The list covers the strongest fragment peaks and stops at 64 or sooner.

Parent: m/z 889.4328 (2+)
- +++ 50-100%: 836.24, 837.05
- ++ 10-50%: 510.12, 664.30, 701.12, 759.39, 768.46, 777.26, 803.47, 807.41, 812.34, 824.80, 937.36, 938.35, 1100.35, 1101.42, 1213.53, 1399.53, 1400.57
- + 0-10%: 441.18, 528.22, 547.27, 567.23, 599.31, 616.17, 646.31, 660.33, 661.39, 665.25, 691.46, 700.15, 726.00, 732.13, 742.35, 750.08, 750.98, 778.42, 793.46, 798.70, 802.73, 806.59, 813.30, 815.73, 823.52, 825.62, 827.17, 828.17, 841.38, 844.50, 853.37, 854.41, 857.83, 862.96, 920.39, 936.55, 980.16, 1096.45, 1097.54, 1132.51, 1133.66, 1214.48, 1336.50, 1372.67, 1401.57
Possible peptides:
1. ELK[+8.0142]GELYC[+57.0215]LPC[+57.0215]HDK[+8.0142]: confident
Mods: a heavy SILAC label on K3, carbamidomethylation on C8, carbamidomethylation on C11 and a heavy SILAC label on K14
Chemical formula: C64[13C]12H120N16[15N]4O24S2
Error: +0.0 ppm
Backbone bonds with an ion: 10 of 13
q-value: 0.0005
Precursor neutral mass: 1776.851 Da
Residues whose order the peaks leave open: G4-E5, C11-D13
Marked peaks: 547.27 is b5-H2O, 567.23 is y4, 646.31 is y5-H2O, 660.33 is b6-H2O, 664.30 is y5, 665.25 is y5 13C, 691.46 is y11-H2O(2+), 759.39 is y6-H2O or y12-H2O(2+), 768.46 is y12(2+), 777.26 is y6, 778.42 is y6 13C, 812.34 is b13(2+), 823.52 is b7-H2O, 824.80 is y13(2+), 841.38 is b7, 920.39 is y7-NH3, 937.36 is y7, 938.35 is y7 13C, 1096.45 is b9-H2O, 1100.35 is y8, 1101.42 is y8 13C, 1213.53 is y9, 1214.48 is y9 13C, 1399.53 is y11, 1400.57 is y11 13C

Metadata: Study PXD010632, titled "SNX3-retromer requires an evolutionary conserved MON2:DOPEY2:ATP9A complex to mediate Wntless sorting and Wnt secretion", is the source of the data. The sample comes from Homo sapiens. Experimental condition: strain: RPE-1; material: cell lysate; extract: GFP nanotrap immunoprecipitation; silac channels: GFP (light), GFP-SNX3 (medium), GFP-SNX12 (heavy). Proteins were digested with trypsin. The mass spectrometer used was LTQ Orbitrap Velos, with CID as the fragmentation method. The fragment scans are low resolution (about ±0.5 m/z).